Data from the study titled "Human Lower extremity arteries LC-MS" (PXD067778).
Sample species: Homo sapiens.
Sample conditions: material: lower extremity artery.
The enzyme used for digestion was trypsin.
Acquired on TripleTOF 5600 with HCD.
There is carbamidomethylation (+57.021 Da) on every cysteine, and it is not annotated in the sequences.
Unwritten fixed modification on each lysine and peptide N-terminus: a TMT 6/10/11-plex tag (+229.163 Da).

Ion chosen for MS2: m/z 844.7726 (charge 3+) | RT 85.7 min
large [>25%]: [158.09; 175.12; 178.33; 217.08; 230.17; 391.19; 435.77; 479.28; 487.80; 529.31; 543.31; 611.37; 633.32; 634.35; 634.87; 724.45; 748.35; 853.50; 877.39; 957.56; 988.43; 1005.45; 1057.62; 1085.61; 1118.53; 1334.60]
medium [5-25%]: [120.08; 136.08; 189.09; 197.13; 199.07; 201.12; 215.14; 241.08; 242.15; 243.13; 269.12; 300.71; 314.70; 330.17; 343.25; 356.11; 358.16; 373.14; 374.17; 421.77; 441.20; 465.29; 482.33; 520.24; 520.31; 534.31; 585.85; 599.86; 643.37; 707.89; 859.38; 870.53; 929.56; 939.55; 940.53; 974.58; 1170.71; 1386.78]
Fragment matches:
175.12	y1
633.32	y5
543.31	b7++
230.17	whole tag
391.19	y3
611.37	b3-NH3
1057.62	a7
217.08	int(ES)
1085.61	b7
853.50	b5-NH3
748.35	y6
724.45	b4-NH3
435.77	b5++
957.56	b6
1118.53	y9
158.09	y1-NH3
1334.60	y11
877.39	y7
479.28	b6++
988.43	y8-NH3
1005.45	y8
929.56	a6
189.09	int(ES-CO)
643.37	b9++
243.13	int(EL)
599.86	b8++
870.53	b5
707.89	b10++
374.17	y3-NH3
940.53	b6-NH3
199.07	int(ES-H2O)
373.14	int(QED)
939.55	b6-H2O
482.33	b2-NH3
314.70	b3++
520.24	y4
215.14	int(EL-CO)
201.12	int(IS)
343.25	b1
330.17	int(LES)
242.15	int(QI)
358.16	int(EDL)
534.31	b7-H2O++
859.38	y7-H2O
Best hit: IRELESQISELQEDLESER - very high, 99%
Modified residues: only the fixed ones | Precursor error: +1.7 ppm | Matched intensity: 72% | Bond coverage: 15 of 18 | Organism: Homo sapiens | Stretches of unproven order: R2-E3, L4-E5, S17-E18